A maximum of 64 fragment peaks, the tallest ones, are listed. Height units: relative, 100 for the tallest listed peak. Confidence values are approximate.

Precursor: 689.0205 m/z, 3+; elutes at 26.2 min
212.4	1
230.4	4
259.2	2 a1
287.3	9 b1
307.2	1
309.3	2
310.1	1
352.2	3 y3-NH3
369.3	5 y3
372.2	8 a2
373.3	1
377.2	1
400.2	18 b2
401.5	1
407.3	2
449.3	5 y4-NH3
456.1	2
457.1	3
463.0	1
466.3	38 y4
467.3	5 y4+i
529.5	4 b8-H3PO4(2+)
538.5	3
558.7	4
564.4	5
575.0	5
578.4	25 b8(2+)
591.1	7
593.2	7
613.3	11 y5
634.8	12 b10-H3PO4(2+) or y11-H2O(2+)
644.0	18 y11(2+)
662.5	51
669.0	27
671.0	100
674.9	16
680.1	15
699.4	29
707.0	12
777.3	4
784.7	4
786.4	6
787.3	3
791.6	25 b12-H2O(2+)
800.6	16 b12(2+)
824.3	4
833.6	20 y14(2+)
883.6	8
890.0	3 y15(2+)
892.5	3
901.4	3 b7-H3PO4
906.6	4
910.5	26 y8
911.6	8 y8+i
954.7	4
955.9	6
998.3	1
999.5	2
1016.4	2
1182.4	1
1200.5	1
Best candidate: [TMT6plex]-GLPS[Phospho]DYGRPLSFPPPR
Conf.: strong
Lower-ranked matches: [TMT6plex]-GLPSDY[Phospho]GRPLSFPPPR (very weak)
These differ only in where the modification sits.
PTMs: a TMT 6/10/11-plex tag on the N-terminus and phosphorylation on S4; Calculated mass: 2064.0397 Da; Error: +0.0 ppm; Share of listed intensity explained: 43%; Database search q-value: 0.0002; Organism: Homo sapiens; Precursor neutral mass: 2064.040 Da

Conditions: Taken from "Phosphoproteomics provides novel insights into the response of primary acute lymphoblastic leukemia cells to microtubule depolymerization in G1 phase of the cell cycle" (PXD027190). Sample organism: Homo sapiens. The digestion used trypsin. Source instrument: Orbitrap Fusion Lumos. Fragment m/z values are accurate only to about 0.5.